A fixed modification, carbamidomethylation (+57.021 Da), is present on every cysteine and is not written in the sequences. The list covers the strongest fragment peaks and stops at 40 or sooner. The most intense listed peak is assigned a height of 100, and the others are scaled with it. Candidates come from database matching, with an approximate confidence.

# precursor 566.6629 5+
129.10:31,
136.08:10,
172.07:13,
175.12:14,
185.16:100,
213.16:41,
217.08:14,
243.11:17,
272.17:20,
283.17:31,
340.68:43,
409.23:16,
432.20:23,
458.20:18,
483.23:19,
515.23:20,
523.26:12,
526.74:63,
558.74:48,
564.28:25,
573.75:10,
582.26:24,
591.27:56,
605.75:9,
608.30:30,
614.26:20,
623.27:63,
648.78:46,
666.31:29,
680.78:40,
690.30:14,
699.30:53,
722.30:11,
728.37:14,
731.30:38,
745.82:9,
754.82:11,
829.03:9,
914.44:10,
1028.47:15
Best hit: IVNGAYKHEDLQTDESSM[Oxidation]DDRHPR (99%)
Theoretical neutral mass: 2828.2784 Da
Share of listed intensity explained: 75%
Backbone bonds with an ion: 12 of 23
Protein: Ran-binding protein 10 (RANBP10, Q6VN20)
Measured neutral mass: 2828.278 Da
Stretches of unproven order: I1-V2, N3-D10, L11-Q12, S17-D19
Fragment matches:
175.12,y1
272.17,y2
409.23,y3
283.17,y4^2
340.68,y5^2
515.23,y8^2
558.74,y9^2
623.27,y10^2
680.78,y11^2
731.30,y12^2
213.16,b2
564.28,b10^2
483.23,y8-CH4SO^2
526.74,y9-CH4SO^2
591.27,y10-CH4SO^2
614.26,y10-H2O^2
648.78,y11-CH4SO^2
699.30,y12-CH4SO^2
722.30,y12-H2O^2
185.16,a2
172.07,internal-NG
217.08,internal-TD
243.11,internal-NGA
136.08,Imm-Y

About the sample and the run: Organism: Homo sapiens. Experimental condition: clinical group: histologically normal; time: fetal; material: heart; extract: basic reversed-phase peptide fractionation; method: basic reversed-phase fractionation, LTQ Orbitrap Elite; fraction: 14. Cleavage enzyme: trypsin. Fragmentation: HCD.